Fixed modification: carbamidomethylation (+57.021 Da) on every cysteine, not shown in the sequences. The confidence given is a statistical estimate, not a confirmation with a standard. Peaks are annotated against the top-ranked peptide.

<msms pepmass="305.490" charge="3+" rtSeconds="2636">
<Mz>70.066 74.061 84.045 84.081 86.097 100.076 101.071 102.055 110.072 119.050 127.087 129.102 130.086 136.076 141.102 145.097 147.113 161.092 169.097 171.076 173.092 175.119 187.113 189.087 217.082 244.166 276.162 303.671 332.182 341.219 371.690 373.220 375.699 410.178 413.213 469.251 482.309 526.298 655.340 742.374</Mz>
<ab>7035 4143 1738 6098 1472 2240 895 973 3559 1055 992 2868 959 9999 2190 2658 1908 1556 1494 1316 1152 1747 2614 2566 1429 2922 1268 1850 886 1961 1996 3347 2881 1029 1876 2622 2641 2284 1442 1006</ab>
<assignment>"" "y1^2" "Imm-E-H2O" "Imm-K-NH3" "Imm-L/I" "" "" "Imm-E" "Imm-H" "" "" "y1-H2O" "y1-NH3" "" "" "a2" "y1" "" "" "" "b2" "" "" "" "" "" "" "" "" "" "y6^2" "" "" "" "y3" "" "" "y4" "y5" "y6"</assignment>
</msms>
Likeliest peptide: ATSELHEK
Reliability: 0.99
Modified residues: none
Molecular formula: C38H63N11O15
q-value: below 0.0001
Stretches of unproven order: A1-T2, H6-E7

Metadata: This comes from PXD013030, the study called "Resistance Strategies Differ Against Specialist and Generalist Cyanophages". Experimental condition: organism: Synechococcus; treatment: cyanophage infection. Proteolysis: trypsin. Spectra from Q Exactive, fragmentation method HCD.